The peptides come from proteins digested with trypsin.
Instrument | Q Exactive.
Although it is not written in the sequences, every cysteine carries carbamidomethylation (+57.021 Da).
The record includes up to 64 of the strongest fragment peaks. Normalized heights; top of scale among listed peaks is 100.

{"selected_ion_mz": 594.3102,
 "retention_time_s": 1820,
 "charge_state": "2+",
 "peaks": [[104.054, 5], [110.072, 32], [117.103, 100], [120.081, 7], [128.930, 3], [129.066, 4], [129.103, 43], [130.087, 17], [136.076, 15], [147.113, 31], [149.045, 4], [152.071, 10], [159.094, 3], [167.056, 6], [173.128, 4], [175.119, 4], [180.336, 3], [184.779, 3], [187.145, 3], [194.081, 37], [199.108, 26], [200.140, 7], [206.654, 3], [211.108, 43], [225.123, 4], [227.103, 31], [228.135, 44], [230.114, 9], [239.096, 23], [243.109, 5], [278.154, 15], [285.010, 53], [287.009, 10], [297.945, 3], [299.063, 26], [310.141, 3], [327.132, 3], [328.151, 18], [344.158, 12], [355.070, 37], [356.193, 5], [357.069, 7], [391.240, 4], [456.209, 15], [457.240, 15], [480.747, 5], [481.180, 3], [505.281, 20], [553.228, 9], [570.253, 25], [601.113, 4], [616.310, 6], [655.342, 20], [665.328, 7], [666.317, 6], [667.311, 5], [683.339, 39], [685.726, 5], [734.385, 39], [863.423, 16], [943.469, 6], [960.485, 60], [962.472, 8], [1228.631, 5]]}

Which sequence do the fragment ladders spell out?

The 2+ precursor at m/z 594.3102 corresponds to a neutral mass of 1186.606 Da.

Series: y; read from: C-terminus; start: water plus a proton (19.018):
y1 147.113: +128.095 = K
y2 278.154: +131.041 = M
y3 391.240: +113.086 = L/I
y4 505.281: +114.041 = N
y6 734.385: +229.104 = possibly Q + T
y7 863.423: +129.038 = E
y8 960.485: +97.062 = P
MH+ - last y ion: 227.13 = possibly A + R, or L/I + N, or Q + V

b ions, from the N-terminus, starting at a proton (1.007):
b2 228.135: +227.128 = possibly A + R, or L/I + N, or Q + V
b 683.339: +455.204 = a gap, not read here

So far the sequence reads [227.128 Da]PE[229.104 Da]NLMK, with masses in place of the unread parts. Read L as L or I.

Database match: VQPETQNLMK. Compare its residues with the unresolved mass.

227.128 Da is VQ, whose residues add up to 227.127.
229.104 Da is TQ, whose residues add up to 229.106.
Its calculated mass is 1186.602 Da, and the precursor gives 1186.606.

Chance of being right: 99%
Peak identities:
mz,ion
104.05,immonium M
129.10,y1-H2O
130.09,y1-NH3
147.11,y1
200.14,a2
211.11,b2-NH3
228.14,b2
278.15,y2
310.14,internal PET-H2O
328.15,internal PET
344.16,internal TQN
356.19,internal QNL
391.24,y3
456.21,internal QPET
457.24,internal TQNL
480.75,y8 2+
505.28,y4
570.25,internal PETQN
616.31,y5-NH3
655.34,a6
665.33,b6-H2O
666.32,b6-NH3
683.34,b6
734.39,y6
863.42,y7
960.49,y8